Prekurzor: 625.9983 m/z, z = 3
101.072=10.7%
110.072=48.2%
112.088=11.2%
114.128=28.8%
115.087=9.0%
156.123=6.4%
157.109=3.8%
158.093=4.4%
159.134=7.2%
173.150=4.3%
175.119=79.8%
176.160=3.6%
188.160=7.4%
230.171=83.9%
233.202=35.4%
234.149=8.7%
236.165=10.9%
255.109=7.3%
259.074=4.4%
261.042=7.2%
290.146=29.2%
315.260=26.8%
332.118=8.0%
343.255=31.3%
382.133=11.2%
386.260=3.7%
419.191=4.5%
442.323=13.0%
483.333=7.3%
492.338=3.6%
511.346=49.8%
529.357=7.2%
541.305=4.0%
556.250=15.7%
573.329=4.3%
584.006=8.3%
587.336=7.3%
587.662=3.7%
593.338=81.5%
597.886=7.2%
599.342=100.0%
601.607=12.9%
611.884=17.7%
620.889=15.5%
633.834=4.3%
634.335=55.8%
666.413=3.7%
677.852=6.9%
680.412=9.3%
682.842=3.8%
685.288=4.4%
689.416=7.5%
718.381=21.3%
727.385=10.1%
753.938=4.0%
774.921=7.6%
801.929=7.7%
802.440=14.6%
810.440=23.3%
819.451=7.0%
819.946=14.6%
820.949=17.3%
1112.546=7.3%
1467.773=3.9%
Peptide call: [+229.1629]-IVS[+79.9663]PK[+229.1629]QEHEDR
Est. probability: 99%
PTMs: a TMT 6/10/11-plex tag on the N-terminus, phosphorylation on S3 and a TMT 6/10/11-plex tag on K5
Calculated monoisotopic mass: 1874.9657 Da
Bond coverage: 8 of 10
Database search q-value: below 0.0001
From protein: BTB/POZ domain-containing protein KCTD8 (Kctd8, Q50H33)
Location: 329-339
Measured neutral mass: 1874.973 Da
Stretches of unproven order: P4-Q6
Fragment matches: 101.072 is imm Q, 110.072 is imm H, 112.088 is imm R-NH3, 157.109 is y1-H2O, 158.093 is y1-NH3, 175.119 is y1, 230.171 is cleaved tag, 290.146 is y2, 315.260 is a1, 343.255 is b1, 419.191 is y3, 442.323 is b2, 483.333 is b5-H3PO4++, 511.346 is b3-H3PO4, 556.250 is y4, 593.338 is precursor-H3PO4+++, 611.884 is b7-H3PO4++, 634.335 is y8++, 680.412 is b8-H3PO4++, 685.288 is y5, 718.381 is y10-H3PO4++

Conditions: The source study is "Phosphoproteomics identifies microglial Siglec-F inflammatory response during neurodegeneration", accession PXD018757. Sample origin: Mus musculus. Sample conditions: method: TMT labelled, phosphopeptide enrichment, LC-MS/MS. Proteolysis was carried out with trypsin. Acquired with HCD fragmentation.